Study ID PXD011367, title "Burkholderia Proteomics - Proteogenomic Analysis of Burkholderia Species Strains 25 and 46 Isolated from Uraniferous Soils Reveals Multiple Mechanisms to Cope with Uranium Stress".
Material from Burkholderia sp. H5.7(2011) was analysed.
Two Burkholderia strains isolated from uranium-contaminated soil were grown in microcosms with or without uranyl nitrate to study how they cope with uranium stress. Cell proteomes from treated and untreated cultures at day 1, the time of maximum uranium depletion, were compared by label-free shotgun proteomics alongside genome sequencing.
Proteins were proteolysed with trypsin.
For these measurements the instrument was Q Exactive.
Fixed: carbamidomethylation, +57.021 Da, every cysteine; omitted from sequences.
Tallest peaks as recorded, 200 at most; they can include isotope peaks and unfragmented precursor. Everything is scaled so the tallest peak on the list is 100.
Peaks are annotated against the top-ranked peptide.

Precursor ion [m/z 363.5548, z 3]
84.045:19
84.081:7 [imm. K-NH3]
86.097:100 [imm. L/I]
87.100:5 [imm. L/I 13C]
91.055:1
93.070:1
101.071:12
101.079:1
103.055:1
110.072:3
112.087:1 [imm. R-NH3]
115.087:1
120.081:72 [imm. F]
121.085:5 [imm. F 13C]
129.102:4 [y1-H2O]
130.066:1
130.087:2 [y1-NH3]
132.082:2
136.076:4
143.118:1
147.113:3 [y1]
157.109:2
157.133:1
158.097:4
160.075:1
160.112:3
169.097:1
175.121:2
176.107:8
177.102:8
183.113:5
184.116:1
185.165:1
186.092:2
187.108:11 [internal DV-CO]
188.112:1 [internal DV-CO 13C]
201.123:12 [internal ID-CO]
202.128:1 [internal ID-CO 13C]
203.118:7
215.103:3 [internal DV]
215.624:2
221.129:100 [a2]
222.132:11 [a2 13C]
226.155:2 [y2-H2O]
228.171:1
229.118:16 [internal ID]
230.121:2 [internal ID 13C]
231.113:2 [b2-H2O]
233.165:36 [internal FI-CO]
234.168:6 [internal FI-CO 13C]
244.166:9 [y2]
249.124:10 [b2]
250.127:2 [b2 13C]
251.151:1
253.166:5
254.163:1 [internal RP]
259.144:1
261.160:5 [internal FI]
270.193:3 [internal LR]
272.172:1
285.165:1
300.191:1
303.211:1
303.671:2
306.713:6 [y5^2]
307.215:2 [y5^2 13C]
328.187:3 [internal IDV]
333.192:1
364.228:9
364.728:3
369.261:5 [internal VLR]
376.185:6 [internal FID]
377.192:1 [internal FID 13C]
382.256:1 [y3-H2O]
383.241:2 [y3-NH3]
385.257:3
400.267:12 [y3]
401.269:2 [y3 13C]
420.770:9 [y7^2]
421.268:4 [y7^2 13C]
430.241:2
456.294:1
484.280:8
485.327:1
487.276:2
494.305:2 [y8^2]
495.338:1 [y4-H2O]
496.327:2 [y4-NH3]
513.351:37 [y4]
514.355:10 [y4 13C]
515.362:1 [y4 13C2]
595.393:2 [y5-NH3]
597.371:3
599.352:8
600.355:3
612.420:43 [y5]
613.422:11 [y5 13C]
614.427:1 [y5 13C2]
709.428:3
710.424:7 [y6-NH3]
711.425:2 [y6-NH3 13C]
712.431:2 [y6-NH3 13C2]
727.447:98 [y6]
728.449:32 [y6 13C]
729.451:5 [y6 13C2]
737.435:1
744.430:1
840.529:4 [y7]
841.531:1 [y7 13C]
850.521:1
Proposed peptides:
- TFIDVLRPK (prob. 99%)
Chemical formula: C51H85N13O13
Theoretical neutral mass: 1087.6390 Da
Precursor mass error: +3.3 ppm
Bond coverage: 8 of 8
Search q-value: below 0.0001
Observed mass: 1087.643 Da
Stretches of unproven order: none